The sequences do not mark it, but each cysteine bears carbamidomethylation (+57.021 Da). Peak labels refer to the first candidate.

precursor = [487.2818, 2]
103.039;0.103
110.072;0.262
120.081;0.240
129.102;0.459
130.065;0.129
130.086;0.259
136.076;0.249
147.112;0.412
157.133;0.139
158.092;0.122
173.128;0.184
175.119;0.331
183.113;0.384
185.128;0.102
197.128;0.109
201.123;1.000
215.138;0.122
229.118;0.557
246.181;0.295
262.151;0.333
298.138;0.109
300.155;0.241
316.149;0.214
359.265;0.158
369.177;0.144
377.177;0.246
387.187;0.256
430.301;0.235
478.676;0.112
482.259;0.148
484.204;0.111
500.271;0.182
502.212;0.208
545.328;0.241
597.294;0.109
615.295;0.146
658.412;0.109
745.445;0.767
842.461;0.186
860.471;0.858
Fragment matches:
- y1, 147.11
- y2, 246.18
- y3, 359.27
- y4, 430.30
- y5, 545.33
- y6, 658.41
- y7, 745.45
- y8, 860.47
- b2, 229.12
- b3, 316.15
- b6, 615.30
- y1-H2O, 129.10
- y1-NH3, 130.09
- y8-H2O, 842.46
- b3-H2O, 298.14
- a2, 201.12
- internal AL-CO, 157.13
- internal AL, 185.13
- internal LDA, 300.16
- internal SLDA, 387.19
Putative IDs:
1. IDSLDALVK - confident
Precursor error: -0.1 ppm | Order not shown by the fragments: none

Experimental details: This sample is of Homo sapiens origin. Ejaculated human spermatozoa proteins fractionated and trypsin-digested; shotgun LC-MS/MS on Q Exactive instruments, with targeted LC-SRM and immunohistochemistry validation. Recorded for this sample: material: ejaculated spermatozoa. The protein sample was treated with trypsin for digestion. Fragmentation by HCD.